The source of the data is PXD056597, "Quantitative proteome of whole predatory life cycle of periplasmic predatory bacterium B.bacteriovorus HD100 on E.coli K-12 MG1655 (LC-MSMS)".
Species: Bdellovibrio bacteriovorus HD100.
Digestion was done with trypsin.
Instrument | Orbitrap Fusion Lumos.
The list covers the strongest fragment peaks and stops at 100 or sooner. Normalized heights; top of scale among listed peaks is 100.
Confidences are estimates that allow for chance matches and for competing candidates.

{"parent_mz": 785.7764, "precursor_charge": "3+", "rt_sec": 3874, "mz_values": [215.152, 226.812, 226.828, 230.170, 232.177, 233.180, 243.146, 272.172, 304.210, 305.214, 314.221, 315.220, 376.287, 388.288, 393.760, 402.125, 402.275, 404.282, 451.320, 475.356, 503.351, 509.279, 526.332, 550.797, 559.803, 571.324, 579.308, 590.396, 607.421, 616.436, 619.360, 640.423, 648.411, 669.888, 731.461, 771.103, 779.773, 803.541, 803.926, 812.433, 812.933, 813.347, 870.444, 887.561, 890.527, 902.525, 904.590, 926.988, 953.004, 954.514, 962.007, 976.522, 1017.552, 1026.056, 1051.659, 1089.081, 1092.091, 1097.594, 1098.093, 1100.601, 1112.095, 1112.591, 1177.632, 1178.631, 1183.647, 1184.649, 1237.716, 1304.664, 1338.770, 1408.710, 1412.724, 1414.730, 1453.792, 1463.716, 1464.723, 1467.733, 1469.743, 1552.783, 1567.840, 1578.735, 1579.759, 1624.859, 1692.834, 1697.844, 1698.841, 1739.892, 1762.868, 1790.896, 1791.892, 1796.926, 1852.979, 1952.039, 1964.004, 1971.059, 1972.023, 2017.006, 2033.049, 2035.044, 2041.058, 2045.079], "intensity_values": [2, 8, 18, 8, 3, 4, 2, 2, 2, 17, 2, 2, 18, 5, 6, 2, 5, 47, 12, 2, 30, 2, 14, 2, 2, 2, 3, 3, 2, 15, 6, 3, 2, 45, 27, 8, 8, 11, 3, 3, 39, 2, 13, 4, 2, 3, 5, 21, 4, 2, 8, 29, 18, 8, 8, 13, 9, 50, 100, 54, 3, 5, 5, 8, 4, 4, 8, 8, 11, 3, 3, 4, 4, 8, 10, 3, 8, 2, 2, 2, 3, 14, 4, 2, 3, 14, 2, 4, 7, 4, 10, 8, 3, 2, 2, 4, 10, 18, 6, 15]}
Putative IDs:
1. [TMTpro]-VVIDGNDTGEFTPVRK[TMTpro] - 99%
Mods: a TMTpro tag on the N-terminus and a TMTpro tag on K16; Theoretical neutral mass: 2354.3091 Da; Precursor error: -0.7 ppm; Protein: Pkn protein (pkn, Q6MIK7)
Labelled peaks:
451.320	y(1)
607.421	y(2)
304.210	y(2)(2+)
803.541	y(4)
402.275	y(4)(2+)
904.590	y(5)
1051.659	y(6)
526.332	y(6)(2+)
1237.716	y(8)
619.360	y(8)(2+)
1338.770	y(9)
669.888	y(9)(2+)
1453.792	y(10)
1567.840	y(11)
1624.859	y(12)
812.933	y(12)(2+)
1739.892	y(13)
870.444	y(13)(2+)
1852.979	y(14)
926.988	y(14)(2+)
1952.039	y(15)
976.522	y(15)(2+)
404.282	b(1)
503.351	b(2)
616.436	b(3)
731.461	b(4)
902.525	b(6)
1017.552	b(7)
1304.664	b(10)
1552.783	b(12)
953.004	b(15)(2+)
590.396	y(2)-NH3
393.760	y(4)-NH3(2+)
887.561	y(5)-NH3
803.926	y(12)-H2O(2+)
376.287	a(1)
475.356	a(2)
779.773	precursor-H2O(3+)
402.125	int(DGND)
305.214	cleaved tag